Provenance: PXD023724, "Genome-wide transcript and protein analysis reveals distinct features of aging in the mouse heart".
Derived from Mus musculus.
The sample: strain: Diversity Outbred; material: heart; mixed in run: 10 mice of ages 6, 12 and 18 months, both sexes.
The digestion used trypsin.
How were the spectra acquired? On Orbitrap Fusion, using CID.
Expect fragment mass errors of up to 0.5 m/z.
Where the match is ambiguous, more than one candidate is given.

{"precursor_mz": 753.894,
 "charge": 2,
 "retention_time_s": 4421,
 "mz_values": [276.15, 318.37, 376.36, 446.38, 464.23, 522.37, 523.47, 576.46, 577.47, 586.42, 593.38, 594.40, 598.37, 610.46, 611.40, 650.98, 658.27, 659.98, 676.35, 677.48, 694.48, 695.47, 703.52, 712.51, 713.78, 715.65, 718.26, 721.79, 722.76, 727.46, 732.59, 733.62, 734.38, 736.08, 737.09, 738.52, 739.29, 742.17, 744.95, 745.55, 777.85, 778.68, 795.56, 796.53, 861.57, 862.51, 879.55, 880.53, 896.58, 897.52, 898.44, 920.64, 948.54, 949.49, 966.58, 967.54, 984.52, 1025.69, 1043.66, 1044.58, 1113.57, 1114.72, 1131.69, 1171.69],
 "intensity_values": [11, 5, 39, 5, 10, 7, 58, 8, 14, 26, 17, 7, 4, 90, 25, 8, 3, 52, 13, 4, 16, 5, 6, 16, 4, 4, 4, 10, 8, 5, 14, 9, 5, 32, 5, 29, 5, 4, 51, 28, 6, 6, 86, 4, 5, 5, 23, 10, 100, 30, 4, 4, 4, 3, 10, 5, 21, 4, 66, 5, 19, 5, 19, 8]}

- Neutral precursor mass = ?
  Neutral mass = 2 × (m/z − 1.00728) = 1505.773 Da.

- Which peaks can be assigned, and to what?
  y1 +K[TMT6plex] at 376.36, y2 +F at 523.47, y3 +S at 610.46, y4 +Q at 738.52, y5 +G at 795.56, y6 +T at 896.58, y7 +F at 1043.66, y7^2 at 522.37, y8 +Q at 1171.69, y8^2 at 586.42, y9^2 +F at 659.98, y10^2 +S at 703.52, b4 at 464.23, b5 +F at 611.40, b6 +T at 712.51, b8 +GQ at 897.52, b9 +S at 984.52, b10 +F at 1131.69, y7-H2O at 1025.69, y8-H2O^2 at 577.47, b3-H2O at 318.37, b4-H2O at 446.38, b5-H2O at 593.38, b9-H2O at 966.58, b10-H2O at 1113.57, b6-H2O or y10-H2O^2 at 694.48, y6-NH3 or b8-H2O at 879.55, precursor-H2O^2 at 744.95, y5 13C at 796.53, b8 13C at 898.44, y7 13C at 1044.58

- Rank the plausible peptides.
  {"TSFQFTGQSFK[TMT6plex]": "99%"}